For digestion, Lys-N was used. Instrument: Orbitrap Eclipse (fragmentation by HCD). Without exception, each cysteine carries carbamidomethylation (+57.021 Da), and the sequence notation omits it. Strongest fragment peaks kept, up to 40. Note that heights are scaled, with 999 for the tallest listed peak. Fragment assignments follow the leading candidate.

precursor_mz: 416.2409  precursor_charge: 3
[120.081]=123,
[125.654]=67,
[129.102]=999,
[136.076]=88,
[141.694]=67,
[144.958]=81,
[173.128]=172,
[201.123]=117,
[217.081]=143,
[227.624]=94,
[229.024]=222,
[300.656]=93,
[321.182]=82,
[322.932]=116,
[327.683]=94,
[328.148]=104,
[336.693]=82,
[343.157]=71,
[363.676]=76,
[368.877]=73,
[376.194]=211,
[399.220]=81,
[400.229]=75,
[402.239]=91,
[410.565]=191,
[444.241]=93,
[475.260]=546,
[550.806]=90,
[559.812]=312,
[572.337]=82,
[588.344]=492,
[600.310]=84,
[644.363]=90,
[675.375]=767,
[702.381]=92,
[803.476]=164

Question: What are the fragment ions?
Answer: y3 = 376.194; y4 = 475.260; y5 = 588.344; y6 = 675.375; y7 = 803.476; y7++ = 402.239; y10++ = 559.812; b4 = 444.241; b5 = 572.337; y10-H2O++ = 550.806; b3-NH3 = 328.148; b6-H2O++ = 321.182; precursor-NH3+++ = 410.565; SL-CO internal = 173.128; SL internal = 201.123; SE internal = 217.081

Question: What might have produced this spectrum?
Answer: KSEVKSLVNRS
Probability correct: 99%

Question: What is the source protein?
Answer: Kinesin heavy chain isoform 5C (KIF5C, O60282), residues 595 to 605.